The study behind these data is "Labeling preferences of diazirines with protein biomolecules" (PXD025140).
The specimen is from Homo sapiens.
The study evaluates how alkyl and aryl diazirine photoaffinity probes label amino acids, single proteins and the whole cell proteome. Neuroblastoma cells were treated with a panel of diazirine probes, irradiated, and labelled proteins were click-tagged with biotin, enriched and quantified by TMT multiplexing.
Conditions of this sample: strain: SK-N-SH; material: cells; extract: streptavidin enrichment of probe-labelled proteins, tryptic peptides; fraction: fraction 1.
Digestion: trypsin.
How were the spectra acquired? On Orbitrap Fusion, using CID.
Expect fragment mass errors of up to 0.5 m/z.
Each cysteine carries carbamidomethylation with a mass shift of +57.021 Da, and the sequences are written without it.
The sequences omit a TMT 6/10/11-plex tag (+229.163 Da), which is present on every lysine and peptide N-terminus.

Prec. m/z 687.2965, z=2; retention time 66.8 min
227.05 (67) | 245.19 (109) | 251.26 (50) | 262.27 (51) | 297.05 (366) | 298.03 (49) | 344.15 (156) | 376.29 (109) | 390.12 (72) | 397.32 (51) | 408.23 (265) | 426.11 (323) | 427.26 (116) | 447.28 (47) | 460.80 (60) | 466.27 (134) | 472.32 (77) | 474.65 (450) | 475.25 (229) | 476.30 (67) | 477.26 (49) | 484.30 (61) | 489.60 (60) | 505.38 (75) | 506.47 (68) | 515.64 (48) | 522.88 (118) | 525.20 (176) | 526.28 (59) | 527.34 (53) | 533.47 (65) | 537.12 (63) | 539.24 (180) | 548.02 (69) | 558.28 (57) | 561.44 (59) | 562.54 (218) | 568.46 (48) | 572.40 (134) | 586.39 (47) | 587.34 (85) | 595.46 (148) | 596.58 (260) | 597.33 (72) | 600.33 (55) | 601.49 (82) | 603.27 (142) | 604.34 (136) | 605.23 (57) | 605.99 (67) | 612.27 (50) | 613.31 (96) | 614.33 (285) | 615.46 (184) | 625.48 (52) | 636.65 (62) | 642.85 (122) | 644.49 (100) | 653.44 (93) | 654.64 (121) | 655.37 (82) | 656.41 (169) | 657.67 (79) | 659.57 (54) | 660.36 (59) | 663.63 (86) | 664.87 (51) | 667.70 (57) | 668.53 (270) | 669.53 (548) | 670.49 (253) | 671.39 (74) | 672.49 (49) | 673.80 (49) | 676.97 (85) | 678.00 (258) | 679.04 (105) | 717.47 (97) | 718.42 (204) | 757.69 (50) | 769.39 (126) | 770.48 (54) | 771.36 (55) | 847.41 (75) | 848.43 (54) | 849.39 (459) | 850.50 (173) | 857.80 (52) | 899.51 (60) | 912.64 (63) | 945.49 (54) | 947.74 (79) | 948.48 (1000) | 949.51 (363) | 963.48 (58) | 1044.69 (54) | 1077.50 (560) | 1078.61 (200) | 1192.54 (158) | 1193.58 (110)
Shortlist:
* NMQDMVEDY: very strong
Chemical formula: C54[13C]4H89N12[15N]O21S2
Calculated mass: 1372.5842 Da
Error: -4.2 ppm
Share of listed intensity explained: 41%
Backbone bonds with an ion: 8 of 8
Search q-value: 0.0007
Protein match: Keratin, type II cytoskeletal 1 (KRT1, P04264)
Peptide ends: one end was not made by the enzyme
Annotation: 297.05 y2, 344.15 b1, 408.23 y3-H2O, 426.11 y3, 427.26 y3 isotope, 447.28 a2, 475.25 b2, 476.30 b2 isotope, 525.20 y4, 526.28 y4 isotope, 586.39 b3-NH3, 603.27 b3, 656.41 y5, 718.42 b4, 771.36 y6, 849.39 b5, 850.50 b5 isotope, 948.48 b6, 949.51 b6 isotope, 1077.50 b7, 1078.61 b7 isotope, 1192.54 b8, 1193.58 b8 isotope